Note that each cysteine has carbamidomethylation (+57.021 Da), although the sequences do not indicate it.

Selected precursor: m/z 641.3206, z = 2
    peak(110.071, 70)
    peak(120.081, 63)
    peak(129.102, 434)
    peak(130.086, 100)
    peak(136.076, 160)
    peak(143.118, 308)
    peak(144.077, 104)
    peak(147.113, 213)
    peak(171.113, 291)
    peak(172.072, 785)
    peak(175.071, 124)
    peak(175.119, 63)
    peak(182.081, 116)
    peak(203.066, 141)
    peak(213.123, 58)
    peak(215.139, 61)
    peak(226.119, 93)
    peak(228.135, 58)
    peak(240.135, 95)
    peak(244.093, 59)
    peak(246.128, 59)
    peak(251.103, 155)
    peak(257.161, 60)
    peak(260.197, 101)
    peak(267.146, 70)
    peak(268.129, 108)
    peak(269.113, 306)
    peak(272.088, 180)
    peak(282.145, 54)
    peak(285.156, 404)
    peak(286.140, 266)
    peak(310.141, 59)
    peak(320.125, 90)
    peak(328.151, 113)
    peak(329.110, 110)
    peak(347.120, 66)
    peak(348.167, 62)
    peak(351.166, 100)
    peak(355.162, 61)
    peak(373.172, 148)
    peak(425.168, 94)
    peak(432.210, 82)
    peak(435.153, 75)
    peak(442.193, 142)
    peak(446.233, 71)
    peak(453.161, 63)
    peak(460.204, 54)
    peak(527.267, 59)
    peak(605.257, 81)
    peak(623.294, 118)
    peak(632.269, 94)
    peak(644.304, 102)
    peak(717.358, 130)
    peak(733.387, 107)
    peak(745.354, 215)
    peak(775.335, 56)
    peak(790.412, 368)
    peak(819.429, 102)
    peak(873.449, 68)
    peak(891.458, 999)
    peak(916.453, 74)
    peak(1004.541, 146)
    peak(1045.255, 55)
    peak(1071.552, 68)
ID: not identified
Observed mass: 1280.627 Da

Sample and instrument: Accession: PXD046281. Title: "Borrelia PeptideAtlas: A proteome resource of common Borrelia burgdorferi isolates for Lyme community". Sample from Borreliella burgdorferi.